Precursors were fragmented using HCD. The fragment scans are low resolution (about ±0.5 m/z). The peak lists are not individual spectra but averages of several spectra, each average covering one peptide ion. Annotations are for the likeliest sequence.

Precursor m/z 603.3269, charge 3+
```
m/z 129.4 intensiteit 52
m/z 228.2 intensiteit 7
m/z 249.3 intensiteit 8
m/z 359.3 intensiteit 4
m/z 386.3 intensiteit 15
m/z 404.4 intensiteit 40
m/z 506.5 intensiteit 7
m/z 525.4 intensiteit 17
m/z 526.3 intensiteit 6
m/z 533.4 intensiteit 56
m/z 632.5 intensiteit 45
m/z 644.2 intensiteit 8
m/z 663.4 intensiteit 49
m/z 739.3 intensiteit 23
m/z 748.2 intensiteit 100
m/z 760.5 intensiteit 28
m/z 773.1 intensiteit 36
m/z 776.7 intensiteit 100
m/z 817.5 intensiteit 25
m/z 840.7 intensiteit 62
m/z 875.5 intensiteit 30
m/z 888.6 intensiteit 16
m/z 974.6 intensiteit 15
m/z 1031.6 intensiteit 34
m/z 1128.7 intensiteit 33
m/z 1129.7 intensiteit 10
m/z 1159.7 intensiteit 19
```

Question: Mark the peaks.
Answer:
m/z 228.2: y(2)-H2O+
m/z 386.3: y(4)-H2O+
m/z 404.4: y(4)+
m/z 506.5: b(6)-H2O+
m/z 533.4: y(5)+
m/z 632.5: y(6)+
m/z 663.4: b(7)-NH3+
m/z 739.3: y(14)-H2O++
m/z 748.2: y(14)++
m/z 760.5: y(7)+
m/z 773.1: b(16)-H2O++
m/z 776.7: y(15)++
m/z 817.5: b(9)-NH3+
m/z 840.7: y(17)++
m/z 875.5: y(8)+
m/z 974.6: y(9)+
m/z 1031.6: y(10)+
m/z 1128.7: y(11)+
m/z 1129.7: y(11)+ isotope
m/z 1159.7: b(12)-NH3+

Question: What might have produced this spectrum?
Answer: QGAGPLRPGVDQVEGTVK - 99%

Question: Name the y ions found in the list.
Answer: y4, y5, y6, y7, y8, y9, y10, y11, y14, y15 and y17.

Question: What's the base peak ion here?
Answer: The peak at m/z 748.2 comes from y(14)++, that is, the last 14 residues (PLRPGVDQVEGTVK), charge 2+.

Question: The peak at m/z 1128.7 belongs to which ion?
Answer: The ion at m/z 1128.7 is y(11)+, corresponding to the last 11 residues (PGVDQVEGTVK), charge 1+.